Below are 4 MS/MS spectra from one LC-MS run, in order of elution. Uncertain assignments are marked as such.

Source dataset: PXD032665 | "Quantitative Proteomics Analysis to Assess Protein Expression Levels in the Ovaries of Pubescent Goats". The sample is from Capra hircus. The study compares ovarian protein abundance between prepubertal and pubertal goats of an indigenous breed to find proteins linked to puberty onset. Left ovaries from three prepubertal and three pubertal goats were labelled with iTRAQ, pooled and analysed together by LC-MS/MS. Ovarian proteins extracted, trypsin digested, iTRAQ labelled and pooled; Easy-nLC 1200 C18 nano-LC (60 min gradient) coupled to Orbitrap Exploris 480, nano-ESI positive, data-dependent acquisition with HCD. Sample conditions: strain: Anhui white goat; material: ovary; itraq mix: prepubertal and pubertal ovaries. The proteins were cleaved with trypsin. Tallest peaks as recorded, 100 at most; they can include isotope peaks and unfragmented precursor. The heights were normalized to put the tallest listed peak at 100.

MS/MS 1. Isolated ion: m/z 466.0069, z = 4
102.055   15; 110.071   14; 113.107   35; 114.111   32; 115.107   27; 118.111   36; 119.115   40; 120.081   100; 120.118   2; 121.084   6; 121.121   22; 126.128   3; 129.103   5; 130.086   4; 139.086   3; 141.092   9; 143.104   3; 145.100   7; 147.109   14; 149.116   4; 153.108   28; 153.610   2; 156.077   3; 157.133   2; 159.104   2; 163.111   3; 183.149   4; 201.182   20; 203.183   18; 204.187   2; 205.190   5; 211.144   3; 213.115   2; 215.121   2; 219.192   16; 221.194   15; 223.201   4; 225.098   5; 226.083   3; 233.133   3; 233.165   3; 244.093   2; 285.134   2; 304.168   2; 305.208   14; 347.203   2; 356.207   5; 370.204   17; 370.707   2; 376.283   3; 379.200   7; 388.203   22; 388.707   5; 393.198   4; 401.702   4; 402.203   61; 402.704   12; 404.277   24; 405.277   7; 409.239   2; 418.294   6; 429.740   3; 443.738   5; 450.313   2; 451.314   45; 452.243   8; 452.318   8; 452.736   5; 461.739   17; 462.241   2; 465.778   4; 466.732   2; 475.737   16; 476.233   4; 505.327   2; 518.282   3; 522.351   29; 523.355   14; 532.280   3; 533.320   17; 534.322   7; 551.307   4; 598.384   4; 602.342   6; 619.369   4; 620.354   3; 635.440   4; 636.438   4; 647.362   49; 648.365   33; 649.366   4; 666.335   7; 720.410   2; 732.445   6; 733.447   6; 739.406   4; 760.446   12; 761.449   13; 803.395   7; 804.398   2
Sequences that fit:
  [+304.2054]-M[+15.9949]VN[+0.9840]HFIAEFK[+304.2054] (0.99)
Modified residues: an iTRAQ 8-plex tag on the N-terminus, oxidation on M1, deamidation on N3 and an iTRAQ 8-plex tag on K10
Precursor error: -4.3 ppm
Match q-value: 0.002
Peak identities: imm. E 102.055 | imm. H 110.071 | tag reporter 113.107 | tag reporter 114.111 | tag reporter 115.107 | tag reporter 118.111 | tag reporter 119.115 | tag reporter 120.118 | tag reporter 121.121 | whole tag 305.208 | b4-H2O^2 393.198 | b4^2 402.203 | b4^2 M+1 402.704 | y1 451.314 | b1 452.243 | y1 M+1 452.318 | b5^2 475.737 | b6^2 532.280 | b2 551.307 | y2 598.384 | b3-CH4SO 602.342 | b3 666.335 | b4 803.395 | b4 M+1 804.398

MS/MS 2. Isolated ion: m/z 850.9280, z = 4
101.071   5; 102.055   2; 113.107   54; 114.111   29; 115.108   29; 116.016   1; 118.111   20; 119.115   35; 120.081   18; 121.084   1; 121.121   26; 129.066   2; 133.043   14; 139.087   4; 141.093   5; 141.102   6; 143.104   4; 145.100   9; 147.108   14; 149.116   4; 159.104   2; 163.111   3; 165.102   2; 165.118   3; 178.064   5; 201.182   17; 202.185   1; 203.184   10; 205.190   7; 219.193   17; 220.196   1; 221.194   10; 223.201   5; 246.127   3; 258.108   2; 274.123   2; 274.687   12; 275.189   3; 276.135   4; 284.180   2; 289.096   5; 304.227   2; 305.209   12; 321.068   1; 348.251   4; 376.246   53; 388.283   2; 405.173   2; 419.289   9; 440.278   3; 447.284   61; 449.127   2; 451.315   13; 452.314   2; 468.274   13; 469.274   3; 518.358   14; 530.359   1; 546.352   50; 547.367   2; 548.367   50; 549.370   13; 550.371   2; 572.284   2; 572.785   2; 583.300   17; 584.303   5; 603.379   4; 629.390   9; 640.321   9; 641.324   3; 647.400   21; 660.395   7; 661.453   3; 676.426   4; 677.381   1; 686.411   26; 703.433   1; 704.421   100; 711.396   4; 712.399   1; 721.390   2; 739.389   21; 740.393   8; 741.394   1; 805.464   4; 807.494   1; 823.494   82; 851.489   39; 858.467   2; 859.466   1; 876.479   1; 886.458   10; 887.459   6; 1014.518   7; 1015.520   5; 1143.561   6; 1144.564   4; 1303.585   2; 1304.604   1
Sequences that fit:
  [+304.2054]-YN[+0.9840]GVFQEC[+57.0215]C[+57.0215]QAEDK[+304.2054]GAC[+57.0215]LLPK[+304.2054] (0.99)
Modified residues: an iTRAQ 8-plex tag on the N-terminus, deamidation on N2, carbamidomethylation on C8, carbamidomethylation on C9, an iTRAQ 8-plex tag on K14, carbamidomethylation on C17 and an iTRAQ 8-plex tag on K21
Precursor error: -5.9 ppm
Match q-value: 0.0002
Peak identities: imm. Q 101.071 | imm. E 102.055 | tag reporter 113.107 | tag reporter 114.111 | tag reporter 115.108 | tag reporter 118.111 | tag reporter 119.115 | tag reporter 121.121 | imm. C(cam) 133.043 | y2^2 274.687 | y2^2 M+1 275.189 | int(GAC[+57.0215]) 289.096 | whole tag 305.209 | int(FQE) 405.173 | a1 440.278 | int(C[+57.0215]C[+57.0215]Q) 449.127 | y1 451.315 | y1 M+1 452.314 | b1 468.274 | b1 M+1 469.274 | y2-H2O 530.359 | y2 548.367 | y2 M+1 549.370 | y2 M+2 550.371 | b2 583.300 | b2 M+1 584.303 | b3 640.321 | b3 M+1 641.324 | y3 661.453 | a4 711.396 | a4 M+1 712.399 | int(K[+304.2054]GAC[+57.0215]) 721.390 | b4 739.389 | b4 M+1 740.393 | b4 M+2 741.394 | a5 858.467 | a5 M+1 859.466 | b5 886.458 | b5 M+1 887.459 | b6 1014.518 | b6 M+1 1015.520 | b7 1143.561 | b7 M+1 1144.564 | b8 1303.585

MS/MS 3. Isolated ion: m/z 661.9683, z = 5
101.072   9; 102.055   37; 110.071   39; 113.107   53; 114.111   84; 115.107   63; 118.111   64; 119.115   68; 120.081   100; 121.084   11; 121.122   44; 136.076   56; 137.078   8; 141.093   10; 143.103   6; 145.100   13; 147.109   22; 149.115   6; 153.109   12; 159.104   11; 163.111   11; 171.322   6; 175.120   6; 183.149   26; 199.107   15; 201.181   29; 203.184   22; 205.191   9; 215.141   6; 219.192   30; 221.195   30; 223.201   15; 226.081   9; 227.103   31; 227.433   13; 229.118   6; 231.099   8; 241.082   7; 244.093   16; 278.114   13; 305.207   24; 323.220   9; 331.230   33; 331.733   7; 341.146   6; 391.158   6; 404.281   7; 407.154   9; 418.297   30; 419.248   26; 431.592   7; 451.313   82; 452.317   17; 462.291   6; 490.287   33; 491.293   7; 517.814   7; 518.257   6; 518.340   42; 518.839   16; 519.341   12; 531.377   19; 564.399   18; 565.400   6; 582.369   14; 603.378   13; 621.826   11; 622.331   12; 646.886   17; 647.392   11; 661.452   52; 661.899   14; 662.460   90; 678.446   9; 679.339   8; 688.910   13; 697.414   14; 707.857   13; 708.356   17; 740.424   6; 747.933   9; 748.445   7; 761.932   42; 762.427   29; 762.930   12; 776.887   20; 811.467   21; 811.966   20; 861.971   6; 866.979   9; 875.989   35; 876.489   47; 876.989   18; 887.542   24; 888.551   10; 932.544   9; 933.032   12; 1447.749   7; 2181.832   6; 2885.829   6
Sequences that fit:
  [+304.2054]-NALK[+304.2054]QETEVELYNEFPEPIK[+304.2054] via the M+2 peak (0.75)
  [+304.2054]-NALK[+304.2054]QETEVELYN[+0.9840]EFPEPIK[+304.2054] via the M+1 peak (0.20)
The extra dalton could be deamidation or an isotope peak.
Protein's organism: Capra hircus
Peak identities, taking the likeliest candidate: imm. Q 101.072 | imm. E 102.055 | tag reporter 113.107 | tag reporter 114.111 | tag reporter 115.107 | tag reporter 118.111 | tag reporter 119.115 | tag reporter 121.122 | imm. Y 136.076 | imm. Y M+1 137.078 | y3^2 331.230 | y3^2 M+1 331.733 | int(NEF) 391.158 | int(YNE) 407.154 | b1 419.248 | y1 451.313 | y1 M+1 452.317 | a2 462.291 | b2 490.287 | b2 M+1 491.293 | y6^2 517.814 | b4^2 518.340 | b4^2 M+1 518.839 | b4^2 M+2 519.341 | y2 564.399 | y2 M+1 565.400 | b5^2 582.369 | b3 603.378 | b6^2 646.886 | b6^2 M+1 647.392 | b7-NH3^2 688.910 | b7^2 697.414 | b8^2 761.932 | b8^2 M+1 762.427 | b8^2 M+2 762.930 | b9^2 811.467 | b9^2 M+1 811.966 | b10-H2O^2 866.979 | b10^2 875.989 | b10^2 M+1 876.489 | b10^2 M+2 876.989 | y5 887.542 | y5 M+1 888.551 | b11^2 932.544

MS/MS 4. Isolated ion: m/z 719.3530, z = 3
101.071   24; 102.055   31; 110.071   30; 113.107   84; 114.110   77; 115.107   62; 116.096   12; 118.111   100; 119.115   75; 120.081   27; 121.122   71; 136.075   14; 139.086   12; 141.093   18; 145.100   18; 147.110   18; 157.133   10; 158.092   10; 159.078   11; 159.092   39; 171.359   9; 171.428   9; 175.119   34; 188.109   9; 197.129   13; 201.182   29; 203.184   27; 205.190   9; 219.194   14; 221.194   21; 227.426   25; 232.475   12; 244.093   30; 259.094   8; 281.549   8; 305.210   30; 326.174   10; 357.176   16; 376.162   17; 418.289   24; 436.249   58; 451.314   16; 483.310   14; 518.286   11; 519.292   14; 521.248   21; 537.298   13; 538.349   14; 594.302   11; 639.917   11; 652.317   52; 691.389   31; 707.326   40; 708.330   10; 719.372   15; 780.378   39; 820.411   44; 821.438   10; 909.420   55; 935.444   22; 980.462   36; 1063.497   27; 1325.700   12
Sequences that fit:
  [+304.2054]-MTDQEAIQDLWQW[+31.9898]R (0.90)
Modified residues: an iTRAQ 8-plex tag on the N-terminus and dioxidation on W13
Precursor error: +2.8 ppm
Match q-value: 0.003
Protein's organism: Capra hircus
Peak identities: imm. Q 101.071 | imm. E 102.055 | tag reporter 113.107 | tag reporter 114.110 | tag reporter 115.107 | tag reporter 118.111 | tag reporter 119.115 | tag reporter 121.122 | y1-NH3 158.092 | imm. W 159.092 | y1 175.119 | int(DQ) 244.093 | whole tag 305.210 | int(IQD) 357.176 | y2-NH3 376.162 | b1 436.249 | b2-H2O 519.292 | y3 521.248 | b2 537.298 | b3 652.317 | y4 707.326 | y4 M+1 708.330 | b4 780.378 | y5 820.411 | b5 909.420 | y6 935.444 | b6 980.462 | y7 1063.497